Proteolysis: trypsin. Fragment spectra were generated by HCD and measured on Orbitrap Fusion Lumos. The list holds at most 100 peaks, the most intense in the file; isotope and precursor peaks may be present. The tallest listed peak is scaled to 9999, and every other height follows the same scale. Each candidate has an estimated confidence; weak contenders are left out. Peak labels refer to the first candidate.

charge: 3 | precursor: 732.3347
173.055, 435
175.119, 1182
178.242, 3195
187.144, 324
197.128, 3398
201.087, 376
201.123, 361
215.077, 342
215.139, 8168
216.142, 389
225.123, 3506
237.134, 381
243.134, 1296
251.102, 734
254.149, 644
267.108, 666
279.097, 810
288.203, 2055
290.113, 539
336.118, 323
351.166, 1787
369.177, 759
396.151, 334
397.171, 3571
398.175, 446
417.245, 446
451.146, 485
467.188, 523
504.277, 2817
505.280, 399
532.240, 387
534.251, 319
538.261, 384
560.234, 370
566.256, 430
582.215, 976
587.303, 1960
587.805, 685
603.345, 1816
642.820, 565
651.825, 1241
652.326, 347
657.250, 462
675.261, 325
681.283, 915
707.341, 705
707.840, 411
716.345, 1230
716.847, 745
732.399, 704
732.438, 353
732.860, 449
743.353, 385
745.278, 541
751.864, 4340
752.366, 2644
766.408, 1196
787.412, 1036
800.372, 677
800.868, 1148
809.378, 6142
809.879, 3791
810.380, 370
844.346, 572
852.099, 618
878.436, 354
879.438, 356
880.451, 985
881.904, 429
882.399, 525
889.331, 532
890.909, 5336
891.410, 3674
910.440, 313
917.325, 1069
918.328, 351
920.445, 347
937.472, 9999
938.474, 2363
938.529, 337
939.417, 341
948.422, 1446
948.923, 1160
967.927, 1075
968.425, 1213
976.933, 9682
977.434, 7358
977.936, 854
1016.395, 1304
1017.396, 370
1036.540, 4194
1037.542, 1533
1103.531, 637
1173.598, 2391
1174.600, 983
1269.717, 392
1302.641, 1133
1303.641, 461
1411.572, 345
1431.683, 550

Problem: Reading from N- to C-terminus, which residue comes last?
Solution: Arginine (R)

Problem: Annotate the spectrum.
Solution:
| m/z | ion |
|---|---|
| 175.12 | y1+ |
| 288.20 | y2+ |
| 417.25 | y3+ |
| 504.28 | y4+ |
| 603.35 | y5+ |
| 766.41 | y6+ |
| 880.45 | y7+ |
| 937.47 | y8+ |
| 1036.54 | y9+ |
| 1173.60 | y10+ |
| 587.30 | y10++ |
| 1302.64 | y11+ |
| 651.83 | y11++ |
| 1431.68 | y12+ |
| 716.35 | y12++ |
| 751.86 | y13++ |
| 809.38 | y14++ |
| 890.91 | y15++ |
| 948.42 | y16++ |
| 976.93 | y17++ |
| 243.13 | b2+ |
| 920.45 | y8-NH3+ |
| 642.82 | y11-H2O++ |
| 707.34 | y12-H2O++ |
| 743.35 | y13-NH3++ |
| 800.37 | y14-H2O++ |
| 800.87 | y14-NH3++ |
| 881.90 | y15-H2O++ |
| 882.40 | y15-NH3++ |
| 939.42 | y16-H2O++ |
| 967.93 | y17-H2O++ |
| 225.12 | b2-H2O+ |
| 397.17 | b4-H2O+ |
| 560.23 | b5-H2O+ |
| 675.26 | b6-H2O+ |
| 1411.57 | b13-H2O+ |
| 215.14 | a2+ |
| 173.06 | GD internal |
| 201.09 | AE internal |
| 237.13 | HV internal |
| 251.10 | DY-CO internal |
| 267.11 | EH internal |
| 279.10 | DY internal |
| 336.12 | GDY internal |
| 396.15 | EEH internal |
| 451.15 | GDYD internal |
| 467.19 | AEEH internal |
| 216.14 | a2+ isotope |
| 398.18 | b4-H2O+ isotope |
| 505.28 | y4+ isotope |
| 587.81 | y10++ isotope |
| 652.33 | y11++ isotope |
| 707.84 | y12-H2O++ isotope |
| 716.85 | y12++ isotope |
| 752.37 | y13++ isotope |
| 809.88 | y14++ isotope |
| 810.38 | y14++ 2nd isotope |
| 891.41 | y15++ isotope |
| 938.47 | y8+ isotope |
| 948.92 | y16++ isotope |
| 968.43 | y17-H2O++ isotope |
| 977.43 | y17++ isotope |
| 977.94 | y17++ 2nd isotope |
| 1037.54 | y9+ isotope |
| 1174.60 | y10+ isotope |
| 1303.64 | y11+ isotope |

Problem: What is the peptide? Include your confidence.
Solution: ELGDYDAEEHVGNYVSELR
Confidence in the match: confident, 99%

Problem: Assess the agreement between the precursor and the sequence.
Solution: From the calculated m/z, 732.3344, an error of +0.4 ppm follows.

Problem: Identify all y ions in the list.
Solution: y1, y2, y3, y4, y5, y6, y7, y8, y9, y10, y11, y12, y13, y14, y15, y16 and y17.

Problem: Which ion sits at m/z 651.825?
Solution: The ion y11++ gives the peak at m/z 651.825; it corresponds to the last 11 residues (EHVGNYVSELR), charge 2+.